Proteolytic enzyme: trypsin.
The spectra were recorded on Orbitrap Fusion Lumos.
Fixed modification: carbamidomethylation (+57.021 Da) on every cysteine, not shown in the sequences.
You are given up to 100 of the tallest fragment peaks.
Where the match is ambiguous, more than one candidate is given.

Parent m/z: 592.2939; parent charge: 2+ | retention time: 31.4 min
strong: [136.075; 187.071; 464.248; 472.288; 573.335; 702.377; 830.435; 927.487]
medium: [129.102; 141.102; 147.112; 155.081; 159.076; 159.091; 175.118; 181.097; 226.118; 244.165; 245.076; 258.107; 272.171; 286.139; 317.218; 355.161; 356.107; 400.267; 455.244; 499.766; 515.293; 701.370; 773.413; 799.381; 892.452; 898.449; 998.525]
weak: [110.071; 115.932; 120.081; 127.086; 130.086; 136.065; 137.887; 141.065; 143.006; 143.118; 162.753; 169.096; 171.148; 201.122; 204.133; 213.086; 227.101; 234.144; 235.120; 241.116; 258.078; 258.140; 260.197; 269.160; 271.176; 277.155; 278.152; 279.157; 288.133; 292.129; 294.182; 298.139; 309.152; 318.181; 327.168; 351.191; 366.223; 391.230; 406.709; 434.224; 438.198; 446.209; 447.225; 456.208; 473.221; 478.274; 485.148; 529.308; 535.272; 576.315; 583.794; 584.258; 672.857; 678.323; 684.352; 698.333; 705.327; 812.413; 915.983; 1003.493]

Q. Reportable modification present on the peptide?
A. No.

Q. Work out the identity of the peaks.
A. [(147.112, "y1+ +K"), (234.144, "y2+ +S"), (434.224, "y4+ +AE"), (535.272, "y5+ +T"), (698.333, "y6+ +Y"), (799.381, "y7+ +T"), (898.449, "y8+ +V"), (187.071, "b2+ +DA"), (286.139, "b3+ +V"), (129.102, "y1-H2O+"), (130.086, "y1-NH3+"), (159.076, "a2+"), (136.075, "imm(Y)")]

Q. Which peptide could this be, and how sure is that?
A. {"DAVVTYTAESK": "99%"}
Likely co-fragmented peptide: GEAPGAETPSLR (2+, m/z 592.80): y1+ 175.118, b3+ 258.107, b4+ 355.161, y4+ 472.288, y5+ 573.335, y6+ 702.377, y7+ 773.413, y8+ 830.435, y9+ 927.487, y10+ 998.525